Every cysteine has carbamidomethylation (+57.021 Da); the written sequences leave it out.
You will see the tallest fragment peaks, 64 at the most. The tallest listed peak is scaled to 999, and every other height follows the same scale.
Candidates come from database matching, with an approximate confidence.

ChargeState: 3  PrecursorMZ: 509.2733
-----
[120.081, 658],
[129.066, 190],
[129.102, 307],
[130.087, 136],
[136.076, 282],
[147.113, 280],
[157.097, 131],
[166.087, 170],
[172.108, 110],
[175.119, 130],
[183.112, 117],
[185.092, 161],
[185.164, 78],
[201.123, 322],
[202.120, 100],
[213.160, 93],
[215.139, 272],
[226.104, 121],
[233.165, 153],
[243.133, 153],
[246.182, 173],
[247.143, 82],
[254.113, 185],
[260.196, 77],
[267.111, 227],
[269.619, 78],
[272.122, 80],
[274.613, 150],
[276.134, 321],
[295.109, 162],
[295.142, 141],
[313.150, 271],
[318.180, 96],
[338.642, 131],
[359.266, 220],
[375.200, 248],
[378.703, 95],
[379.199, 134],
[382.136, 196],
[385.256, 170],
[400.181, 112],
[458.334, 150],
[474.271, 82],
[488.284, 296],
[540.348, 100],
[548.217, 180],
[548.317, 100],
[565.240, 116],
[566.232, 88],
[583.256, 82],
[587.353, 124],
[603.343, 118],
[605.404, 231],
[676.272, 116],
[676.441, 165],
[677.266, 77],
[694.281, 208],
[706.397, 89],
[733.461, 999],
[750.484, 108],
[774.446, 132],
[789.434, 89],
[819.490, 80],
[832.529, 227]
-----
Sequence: MYSPSQVGAFVLVK
Match confidence: 99%
PTMs: none
Formula: C71H112N16O19S
Calculated monoisotopic mass: 1524.8010 Da
Mass error: -1.9 ppm
Intensity explained: 61%
Cleavages seen: 10 of 13
Measured neutral mass: 1524.798 Da
What each peak is: 733.461 y7, 120.081 imm. F, 276.134 int GAF, 129.102 y1-H2O, 136.076 imm. Y, 147.113 y1, 313.150 int PSQ, 375.200 int VGAF, 605.404 y5, 832.529 y8, 359.266 y3, 694.281 b6, 129.066 int GA, 254.113 int SPS-H2O, 548.217 b5-H2O, 246.182 y2, 676.441 y6, 295.109 b2, 185.092 int SP, 458.334 y4, 295.142 int PSQ-H2O, 130.087 y1-NH3, 157.097 int VG, 676.272 b6-H2O, 400.181 int SPSQ, 318.180 int AFV, 213.160 int VL, 566.232 b5, 247.143 int FV, 272.122 int SPS, 185.164 int VL-CO, 677.266 b6-NH3

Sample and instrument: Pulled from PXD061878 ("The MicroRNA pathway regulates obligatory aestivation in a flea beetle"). Species sampled: Psylliodes chrysocephalus. Recorded for this sample: material: whole body, adult females (pool of 4). Peptides were generated by digestion with trypsin. Acquisition: HCD on Q Exactive.